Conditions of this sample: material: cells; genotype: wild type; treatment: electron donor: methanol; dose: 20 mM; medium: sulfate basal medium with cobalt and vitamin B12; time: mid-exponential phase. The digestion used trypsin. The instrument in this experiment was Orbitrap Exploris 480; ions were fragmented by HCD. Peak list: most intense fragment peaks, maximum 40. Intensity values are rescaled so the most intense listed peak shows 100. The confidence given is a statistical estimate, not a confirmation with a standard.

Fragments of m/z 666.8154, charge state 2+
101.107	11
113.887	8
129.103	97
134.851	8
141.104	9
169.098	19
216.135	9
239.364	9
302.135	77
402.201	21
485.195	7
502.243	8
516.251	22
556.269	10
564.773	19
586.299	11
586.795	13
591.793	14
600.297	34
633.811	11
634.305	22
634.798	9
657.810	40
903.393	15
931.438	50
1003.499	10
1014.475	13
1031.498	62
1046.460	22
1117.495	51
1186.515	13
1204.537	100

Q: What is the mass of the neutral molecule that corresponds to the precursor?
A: First m/z − 1.00728, then × 2: 1331.616 Da.

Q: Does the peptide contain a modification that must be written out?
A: No reportable modification.

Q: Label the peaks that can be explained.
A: 302.135 y3 +PAD; 931.438 y8; 1046.460 y9 +D; 1117.495 y10 +A; 1204.537 y11 +S; 216.135 b2 +KS; 402.201 b4 +AD; 1031.498 b9; 516.251 b9²⁺; 564.773 b10²⁺ +P; 600.297 b11²⁺ +A; 1186.515 y11-H2O; 1014.475 b9-NH3; 556.269 b10-NH3²⁺; 101.107 a1; 1003.499 a9; 657.810 p-H2O²⁺; 141.104 int(PA-CO); 169.098 int(PA)

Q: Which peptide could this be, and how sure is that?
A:
  KSADGTRWEPAD (secure)

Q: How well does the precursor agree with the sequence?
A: Error +4.2 ppm vs. calculated m/z 666.8126.